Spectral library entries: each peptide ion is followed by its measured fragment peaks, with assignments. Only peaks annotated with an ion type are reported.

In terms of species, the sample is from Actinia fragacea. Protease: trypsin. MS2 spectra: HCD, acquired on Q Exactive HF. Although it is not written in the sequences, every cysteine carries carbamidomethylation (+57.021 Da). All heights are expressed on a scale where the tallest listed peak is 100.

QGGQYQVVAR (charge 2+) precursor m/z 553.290
[101.071, 49%] "a1"
[136.075, 100%] "Y immonium"
[158.092, 19%] "a2"
[169.060, 21%] "b2-NH3"
[175.118, 59%] "y1"
[186.086, 41%] "b2"
[243.108, 41%] "b3"
[246.155, 39%] "y2"
[292.128, 12%] "internal-QY"
[345.223, 48%] "y3"
[354.138, 45%] "b4-NH3"
[444.291, 66%] "y4"
[517.201, 23%] "b5-NH3"
[519.250, 39%] "internal-QYQV"
[544.284, 89%] "precursor-H2O 2+"
[555.322, 23%] "y5-NH3"
[572.349, 55%] "y5"
[735.411, 73%] "y6"
[920.484, 28%] "y8"
How sure: almost certain

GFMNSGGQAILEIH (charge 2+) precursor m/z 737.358
[104.053, 97%] "M immonium"
[110.071, 22%] "H immonium"
[120.080, 48%] "F immonium"
[156.076, 100%] "y1"
[177.102, 71%] "a2"
[202.081, 19%] "internal-NS"
[205.096, 57%] "b2"
[246.089, 26%] "internal-MN"
[269.160, 47%] "y2"
[333.121, 12%] "internal-MNS"
[336.136, 13%] "b3"
[380.190, 18%] "y3-H2O"
[398.202, 28%] "y3"
[427.254, 15%] "internal-AILE"
[511.285, 65%] "y4"
[624.367, 23%] "y5"
[695.403, 32%] "y6"
[806.434, 7%] "y7-NH3"
[823.457, 6%] "y7"
[880.479, 18%] "y8"
[937.506, 36%] "y9"
[1024.539, 40%] "y10"
[1121.552, 14%] "y11-NH3"
[1138.579, 30%] "y11"
[1269.619, 7%] "y12"
How sure: almost certain